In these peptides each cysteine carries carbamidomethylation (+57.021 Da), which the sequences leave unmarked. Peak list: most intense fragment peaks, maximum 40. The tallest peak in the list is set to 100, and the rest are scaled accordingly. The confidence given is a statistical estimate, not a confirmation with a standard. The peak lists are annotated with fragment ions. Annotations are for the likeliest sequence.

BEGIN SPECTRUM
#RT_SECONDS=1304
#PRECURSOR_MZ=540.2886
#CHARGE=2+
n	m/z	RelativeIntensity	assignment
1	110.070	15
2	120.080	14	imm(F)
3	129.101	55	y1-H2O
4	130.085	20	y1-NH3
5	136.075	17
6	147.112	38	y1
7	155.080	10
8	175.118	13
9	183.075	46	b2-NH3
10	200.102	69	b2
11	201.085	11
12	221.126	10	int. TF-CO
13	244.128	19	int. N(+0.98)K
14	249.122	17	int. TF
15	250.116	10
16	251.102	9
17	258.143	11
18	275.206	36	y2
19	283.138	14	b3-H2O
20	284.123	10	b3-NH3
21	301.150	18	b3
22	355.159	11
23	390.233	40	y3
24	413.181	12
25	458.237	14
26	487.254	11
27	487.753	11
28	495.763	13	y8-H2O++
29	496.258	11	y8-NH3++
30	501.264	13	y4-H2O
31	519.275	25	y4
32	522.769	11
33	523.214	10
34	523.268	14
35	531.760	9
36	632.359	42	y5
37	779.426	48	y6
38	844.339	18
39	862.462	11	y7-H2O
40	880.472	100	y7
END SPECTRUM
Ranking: {"AQTFLEN(+0.98)KK": 0.99}
Mods: deamidation on N7 | Formula: C48H78N12O16 | Theoretical neutral mass: 1078.5659 Da | Backbone bonds with an ion: 7 of 8 | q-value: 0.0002 | Protein match: Glucosamine-6-phosphate deaminase (Fjoh_2381, A5FHB8) | Protein's organism: Flavobacterium johnsoniae | Measured neutral mass: 1078.563 Da

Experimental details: The sample originates from Flavobacterium johnsoniae UW101. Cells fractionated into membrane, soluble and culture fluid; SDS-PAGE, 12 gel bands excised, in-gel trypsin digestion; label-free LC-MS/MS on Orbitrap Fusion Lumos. The sample: strain: UW101; material: soluble fraction; extract: SDS-PAGE gel bands, trypsin digest. Digest: trypsin. MS used: Orbitrap Fusion Lumos.